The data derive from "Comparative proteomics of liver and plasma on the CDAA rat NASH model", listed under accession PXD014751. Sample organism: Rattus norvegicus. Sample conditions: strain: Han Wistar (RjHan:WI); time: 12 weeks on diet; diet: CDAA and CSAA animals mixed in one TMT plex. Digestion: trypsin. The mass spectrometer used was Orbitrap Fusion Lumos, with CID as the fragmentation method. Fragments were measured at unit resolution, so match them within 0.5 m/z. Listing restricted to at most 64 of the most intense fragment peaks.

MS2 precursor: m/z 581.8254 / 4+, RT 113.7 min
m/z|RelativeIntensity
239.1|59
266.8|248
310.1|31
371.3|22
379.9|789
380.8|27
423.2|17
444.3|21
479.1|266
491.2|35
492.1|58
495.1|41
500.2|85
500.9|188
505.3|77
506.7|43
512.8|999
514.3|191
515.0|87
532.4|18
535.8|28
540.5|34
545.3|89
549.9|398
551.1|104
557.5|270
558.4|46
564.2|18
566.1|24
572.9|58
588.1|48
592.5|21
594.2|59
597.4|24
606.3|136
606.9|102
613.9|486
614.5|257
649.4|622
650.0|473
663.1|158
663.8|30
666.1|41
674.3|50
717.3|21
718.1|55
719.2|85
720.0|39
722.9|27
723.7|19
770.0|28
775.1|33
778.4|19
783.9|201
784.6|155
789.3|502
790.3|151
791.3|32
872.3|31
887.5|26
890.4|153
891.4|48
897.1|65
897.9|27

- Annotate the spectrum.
  y2 +K[TMT6plex]R = 532.4; y2^2 = 266.8; y4^2 +PE = 379.9; y5 +E = 887.5; y6^2 +I = 500.9; y7^2 +I = 557.5; y8^2 +I = 613.9; y9^2 +A = 649.4; y10^2 +H = 718.1; y10^3 = 479.1; y11^3 +T = 512.8; b3 +[TMT6plex]-VSE = 545.3; b4 +E = 674.3; b5 +D = 789.3; b8^2 +THA = 549.9; b9^2 +I = 606.3; b10^2 +I = 663.1; b11^2 +I = 719.2; b12^2 +E = 783.9; b14^2 +PE = 897.1; b6-H2O = 872.3; b7^2 or y2-H2O = 514.3; b6 or y13^2 = 890.4; b5+i = 790.3

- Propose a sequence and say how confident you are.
  [TMT6plex]-VSEEDTHAIIIEPEK[TMT6plex]R (99%)

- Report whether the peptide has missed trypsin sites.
  1, after K15.

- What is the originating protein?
  Fructose-1,6-bisphosphatase 1 (Fbp1, P19112), residues 96 to 111.

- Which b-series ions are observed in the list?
  b3, b4, b5, b8, b9, b10, b11, b12 and b14.

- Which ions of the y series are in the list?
  y2, y4, y5, y6, y7, y8, y9, y10 and y11.